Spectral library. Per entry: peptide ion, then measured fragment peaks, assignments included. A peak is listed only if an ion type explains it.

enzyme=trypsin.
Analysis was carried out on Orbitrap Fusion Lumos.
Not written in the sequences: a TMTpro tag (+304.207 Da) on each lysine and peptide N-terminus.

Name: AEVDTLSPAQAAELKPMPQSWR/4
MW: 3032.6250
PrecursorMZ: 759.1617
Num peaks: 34
256.1288 6 int SPA
297.1556 28 int PAQ
305.2143 20 cleaved tag
337.1744 6 y5++
368.1918 13 int PAQA
376.2514 13 b1
439.2291 7 int PAQAA
505.2938 31 b2
546.3943 9 int LK
604.3590 27 b3
656.3131 6 y5-NH3
667.3697 22 y8++
673.3372 32 y5
675.4352 9 int ELK
719.3882 65 b4
723.9109 23 y9++
746.4711 13 int AELK
788.4360 16 y10++
802.4238 43 b5-H2O
820.4353 70 b5
823.9540 39 y11++
859.4690 34 y12++
901.4333 100 y7
914.9888 11 y13-NH3++
915.5007 20 b6-H2O
923.4991 17 y13++
933.5194 28 b6
959.0214 16 y14++
1002.5394 22 b7-H2O
1007.5443 55 y15++
1020.5518 50 b7
1051.0601 16 y16++
1058.1000 14 b15-H2O++
1333.7350 7 y8
Conf.: 0.99